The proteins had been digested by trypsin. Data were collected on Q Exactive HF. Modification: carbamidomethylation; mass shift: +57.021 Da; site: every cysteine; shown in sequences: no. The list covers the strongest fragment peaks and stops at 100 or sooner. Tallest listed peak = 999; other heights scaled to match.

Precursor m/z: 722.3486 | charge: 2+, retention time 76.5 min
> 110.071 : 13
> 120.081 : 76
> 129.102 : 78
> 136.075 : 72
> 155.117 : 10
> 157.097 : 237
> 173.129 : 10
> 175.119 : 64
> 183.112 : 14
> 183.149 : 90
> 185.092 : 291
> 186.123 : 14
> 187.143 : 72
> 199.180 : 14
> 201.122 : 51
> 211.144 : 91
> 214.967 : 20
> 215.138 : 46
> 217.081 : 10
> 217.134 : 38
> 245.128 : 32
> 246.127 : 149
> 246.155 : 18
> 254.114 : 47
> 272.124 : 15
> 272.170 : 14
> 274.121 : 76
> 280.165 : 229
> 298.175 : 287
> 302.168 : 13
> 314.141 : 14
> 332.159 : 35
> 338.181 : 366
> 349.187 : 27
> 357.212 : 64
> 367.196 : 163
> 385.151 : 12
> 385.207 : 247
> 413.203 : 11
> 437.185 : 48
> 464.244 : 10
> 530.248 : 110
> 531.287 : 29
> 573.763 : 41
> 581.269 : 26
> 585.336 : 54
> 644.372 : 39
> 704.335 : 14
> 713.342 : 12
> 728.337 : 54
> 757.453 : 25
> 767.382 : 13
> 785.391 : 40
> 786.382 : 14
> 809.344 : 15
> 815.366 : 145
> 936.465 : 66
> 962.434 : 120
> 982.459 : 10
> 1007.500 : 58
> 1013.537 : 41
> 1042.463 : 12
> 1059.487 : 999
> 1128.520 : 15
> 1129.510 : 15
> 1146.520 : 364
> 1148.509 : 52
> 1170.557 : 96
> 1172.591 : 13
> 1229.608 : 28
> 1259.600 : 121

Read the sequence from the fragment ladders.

A neutral mass of 1442.683 Da follows from the precursor at m/z 722.3486 with charge 2+.

y series from the C-terminal end, starting value H2O + H+ (19.018):
y1 175.119: +156.101 = R
y2 338.181: +163.062 = Y
y4 581.269: +243.088 = a gap (could be D + Q, or E + N, or G + W, in either order)
y5 728.337: +147.068 = F
y6 815.366: +87.029 = S
y7 962.434: +147.068 = F
y8 1059.487: +97.053 = P
y9 1146.520: +87.033 = S
y10 1259.600: +113.080 = L/I
From the final y ion to the whole peptide (MH+): 184.09 = a gap (could be P + S, in either order)

b ladder from the N-terminus, baseline proton = 1.007:
b2 185.092: +184.085 = a gap (could be P + S, in either order)
b3 298.175: +113.083 = L/I
b4 385.207: +87.032 = S

Sequence with mass gaps: [gap 184.085]LSPFSF[gap 243.088]YR. L = Leu or Ile.

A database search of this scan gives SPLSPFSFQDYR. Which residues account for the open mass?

184.085 = SP (calculated 184.085)
243.088 = QD (calculated 243.086)
Total: 1442.683 Da calculated, 1442.683 Da from the precursor.

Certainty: 99%
Fragment ions: 120.08 (imm(F)), 136.08 (imm(Y)), 157.10 (a2), 173.13 (internal-LS-CO), 175.12 (y1), 183.11 (internal-LS-H2O), 183.15 (internal-PL-CO), 185.09 (b2), 201.12 (internal-LS), 211.14 (internal-PL), 217.13 (internal-PF-CO), 245.13 (internal-PF), 280.17 (b3-H2O), 298.18 (b3), 332.16 (internal-SPF), 338.18 (y2), 357.21 (a4), 367.20 (b4-H2O), 385.21 (b4), 464.24 (b5-H2O), 530.25 (y8(2+)), 573.76 (y9(2+)), 581.27 (y4), 713.34 (precursor-H2O(2+)), 728.34 (y5), 815.37 (y6), 962.43 (y7), 1042.46 (y8-NH3), 1059.49 (y8), 1146.52 (y9), 1259.60 (y10)